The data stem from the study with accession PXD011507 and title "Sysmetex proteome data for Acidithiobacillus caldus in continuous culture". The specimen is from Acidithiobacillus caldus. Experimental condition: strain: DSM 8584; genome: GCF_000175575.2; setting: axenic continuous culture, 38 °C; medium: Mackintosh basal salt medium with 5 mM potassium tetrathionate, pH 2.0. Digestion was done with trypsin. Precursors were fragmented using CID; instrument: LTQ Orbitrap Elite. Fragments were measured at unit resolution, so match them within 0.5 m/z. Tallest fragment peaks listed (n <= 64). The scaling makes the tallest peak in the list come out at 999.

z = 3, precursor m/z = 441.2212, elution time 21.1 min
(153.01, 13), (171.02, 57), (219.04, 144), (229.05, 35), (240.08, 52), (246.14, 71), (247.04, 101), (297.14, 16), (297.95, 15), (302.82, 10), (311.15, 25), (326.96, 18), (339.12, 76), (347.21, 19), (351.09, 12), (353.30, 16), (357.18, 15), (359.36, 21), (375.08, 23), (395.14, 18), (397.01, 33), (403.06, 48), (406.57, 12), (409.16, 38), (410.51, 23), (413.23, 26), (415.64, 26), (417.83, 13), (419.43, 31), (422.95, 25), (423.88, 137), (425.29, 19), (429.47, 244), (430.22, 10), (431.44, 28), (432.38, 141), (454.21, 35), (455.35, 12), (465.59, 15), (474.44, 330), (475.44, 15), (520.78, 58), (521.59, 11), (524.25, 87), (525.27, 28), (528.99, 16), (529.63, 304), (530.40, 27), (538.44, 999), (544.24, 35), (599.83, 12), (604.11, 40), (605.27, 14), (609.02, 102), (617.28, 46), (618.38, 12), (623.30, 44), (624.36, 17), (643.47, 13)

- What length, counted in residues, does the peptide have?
  11 residues.

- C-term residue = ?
  That is lysine (K).

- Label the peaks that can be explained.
  y7++ at 423.88, y8++ +T at 474.44, y9++ +Q at 538.44, b2 +DM at 247.04, b3 +Q at 375.08, a2 at 219.04, y9-H2O++ or y9-NH3++ at 529.63

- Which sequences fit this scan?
  DMQTNKEQSIK - 98%

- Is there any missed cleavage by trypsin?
  Missed after K6; count 1.

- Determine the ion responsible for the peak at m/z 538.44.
  m/z 538.44, ion y9++, the last 9 residues (QTNKEQSIK), charge 2+.

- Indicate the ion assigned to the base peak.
  That peak, m/z 538.44, is y9++: the last 9 residues (QTNKEQSIK), charge 2+.